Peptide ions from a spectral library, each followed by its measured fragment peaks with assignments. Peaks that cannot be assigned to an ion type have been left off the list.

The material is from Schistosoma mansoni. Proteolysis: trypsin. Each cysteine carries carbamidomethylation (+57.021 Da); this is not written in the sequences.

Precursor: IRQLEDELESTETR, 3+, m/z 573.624
158.093	33	y1-NH3
175.119	117	y1
215.139	120	int LE-CO
243.134	50	int LE
245.077	77	int ED
253.166	50	b2-NH3
259.140	53	y2-NH3
270.192	42	b2
276.167	259	y2
398.253	43	b3
405.209	101	y3
483.341	45	a4
506.257	141	y4
511.335	101	b4
575.280	30	y5-H2O
593.289	656	y5
612.384	35	a5
640.377	158	b5
704.322	196	y6-H2O
722.332	639	y6
755.405	651	b6
835.416	144	y7
856.453	142	a7
866.439	38	b7-H2O
884.448	999	b7
969.539	66	a8
997.529	170	b8
Estimated probability: 99%

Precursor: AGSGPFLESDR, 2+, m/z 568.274
84.045	113	immonium E-H2O
86.097	771	immonium L/I
120.081	811	immonium F
129.066	143	b2
175.119	411	y1
245.129	145	int PF
377.179	209	y3
506.221	675	y4
619.305	999	y5
766.374	881	y6
863.426	724	y7
920.447	394	y8
Estimated probability: 99%

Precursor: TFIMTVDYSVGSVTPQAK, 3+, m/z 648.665
136.074	616	immonium Y
147.113	140	y1
201.124	255	y2-NH3
218.150	68	y2
221.129	649	a2
226.119	310	int PQ
233.094	68	int MT
249.123	429	b2
297.156	69	int PQA
362.207	141	b3
443.260	977	y4
447.191	95	int MTVD
544.309	433	y5
730.413	269	y7
769.421	87	y8-H2O
787.429	999	y8
886.497	87	y9
Estimated probability: 99%

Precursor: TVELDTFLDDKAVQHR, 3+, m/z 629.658
173.129	999	a2
175.119	130	y1
183.113	88	b2-H2O
200.140	58	int KA
201.123	236	b2
217.082	39	int DT
221.129	37	int TF-CO
229.118	38	int VE
249.124	31	int TF
312.178	69	y2
330.167	74	b3
440.237	89	y3
539.306	83	y4
610.342	165	y5
722.864	32	y12 2+
738.437	200	y6
779.404	31	y13 2+
853.466	194	y7
968.492	343	y8
1081.575	330	y9
1228.643	129	y10
1329.691	119	y11
1444.711	32	y12
1668.837	59	y14-H2O
1686.840	125	y14
Estimated probability: 99%

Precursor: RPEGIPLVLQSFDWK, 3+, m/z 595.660
129.102	353	y1-H2O
130.086	184	y1-NH3
147.113	277	y1
159.091	500	immonium W
333.192	479	y2
440.224	143	b4
525.313	341	a5
553.310	934	b5
650.365	161	b6
682.319	236	y5
763.447	999	b7
793.351	135	y6-NH3
834.519	588	a8
862.516	455	b8
Estimated probability: 99%